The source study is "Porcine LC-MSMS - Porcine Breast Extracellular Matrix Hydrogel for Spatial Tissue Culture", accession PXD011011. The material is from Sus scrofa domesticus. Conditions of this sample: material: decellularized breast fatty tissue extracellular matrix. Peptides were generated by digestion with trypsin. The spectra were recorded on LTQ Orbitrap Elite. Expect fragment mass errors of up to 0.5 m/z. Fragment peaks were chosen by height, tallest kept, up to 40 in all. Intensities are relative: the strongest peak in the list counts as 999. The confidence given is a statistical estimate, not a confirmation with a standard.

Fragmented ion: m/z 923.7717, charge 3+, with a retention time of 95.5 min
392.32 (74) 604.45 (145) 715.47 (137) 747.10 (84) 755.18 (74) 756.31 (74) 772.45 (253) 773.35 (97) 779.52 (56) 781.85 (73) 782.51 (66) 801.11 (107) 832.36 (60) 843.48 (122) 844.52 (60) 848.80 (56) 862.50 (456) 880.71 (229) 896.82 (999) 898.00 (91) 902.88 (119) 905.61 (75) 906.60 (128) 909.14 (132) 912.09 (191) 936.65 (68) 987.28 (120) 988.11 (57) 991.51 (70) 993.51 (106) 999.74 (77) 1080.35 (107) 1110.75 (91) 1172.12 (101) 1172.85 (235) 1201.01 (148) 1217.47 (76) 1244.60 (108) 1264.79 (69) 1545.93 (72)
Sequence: QGPSGPSGERGPP(ox)GPMGPPGLAGPP(ox)GESGR
Probability: 30%
Peak identities:
604.45  y13++
715.47  y7
747.10  y16++
772.45  y8
773.35  y8 13C
779.52  b9-H2O
801.11  y26+++
832.36  y18++
843.48  y9
844.52  y9 13C
862.50  y28+++
880.71  y19++
909.14  y20++
936.65  b10-NH3
987.28  y21++
993.51  b11-NH3
999.74  b22++
1080.35  y23++
1110.75  y12
1172.12  y25++
1201.01  y26++
1264.79  y14